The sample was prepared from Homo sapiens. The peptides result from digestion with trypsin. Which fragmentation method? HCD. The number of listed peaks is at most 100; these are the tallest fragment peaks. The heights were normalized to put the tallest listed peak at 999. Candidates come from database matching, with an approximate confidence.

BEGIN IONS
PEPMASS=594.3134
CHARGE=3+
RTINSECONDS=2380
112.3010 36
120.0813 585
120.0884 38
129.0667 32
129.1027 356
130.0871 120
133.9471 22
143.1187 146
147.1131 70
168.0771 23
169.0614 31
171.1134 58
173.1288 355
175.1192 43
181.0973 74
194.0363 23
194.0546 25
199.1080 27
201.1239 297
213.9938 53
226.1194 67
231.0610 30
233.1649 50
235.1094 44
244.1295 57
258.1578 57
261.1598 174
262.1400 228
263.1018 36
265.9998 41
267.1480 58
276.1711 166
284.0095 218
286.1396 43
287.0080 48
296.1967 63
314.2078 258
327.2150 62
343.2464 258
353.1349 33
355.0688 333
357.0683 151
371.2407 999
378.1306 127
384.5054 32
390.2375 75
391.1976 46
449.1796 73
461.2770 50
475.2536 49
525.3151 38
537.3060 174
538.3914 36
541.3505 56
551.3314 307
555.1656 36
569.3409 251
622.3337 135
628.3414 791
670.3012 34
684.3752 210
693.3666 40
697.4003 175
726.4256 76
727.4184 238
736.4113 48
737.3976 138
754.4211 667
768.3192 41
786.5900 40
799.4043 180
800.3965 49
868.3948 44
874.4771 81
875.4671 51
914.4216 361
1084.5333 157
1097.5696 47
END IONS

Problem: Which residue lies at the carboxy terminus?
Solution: Lysine, written K.

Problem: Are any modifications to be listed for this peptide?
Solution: No.

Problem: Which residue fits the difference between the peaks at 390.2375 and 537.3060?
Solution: gap=147.0685; residue=phenylalanine (F); residue mass=147.0684

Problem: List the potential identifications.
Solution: RTLPTQGIDDFFKDK
Chance of being right: 0.99

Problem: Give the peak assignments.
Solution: imm. F at 120.0813, y1-H2O at 129.1027, y1-NH3 at 130.0871, int GI-CO at 143.1187, y1 at 147.1131, int GI at 171.1134, int PT-H2O at 181.0973, int PT at 199.1080, int DD at 231.0610, int DF-CO at 235.1094, y2-H2O at 244.1295, b2 at 258.1578, y2 at 262.1400, int DF at 263.1018, b5-H2O^2 at 276.1711, int GID at 286.1396, a3 at 343.2464, b3 at 371.2407, int DDF at 378.1306, y3 at 390.2375, y6-H2O^2 at 391.1976, y4 at 537.3060, a5 at 541.3505, b5-H2O at 551.3314, b5 at 569.3409, y5 at 684.3752, b6 at 697.4003, a7 at 726.4256, b7-H2O at 736.4113, b7-NH3 at 737.3976, b7 at 754.4211, y6 at 799.4043, y7 at 914.4216, y9 at 1084.5333, b10 at 1097.5696

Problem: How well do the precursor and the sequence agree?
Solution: The theoretical value, m/z 594.3125, yields a relative error of +1.6 ppm.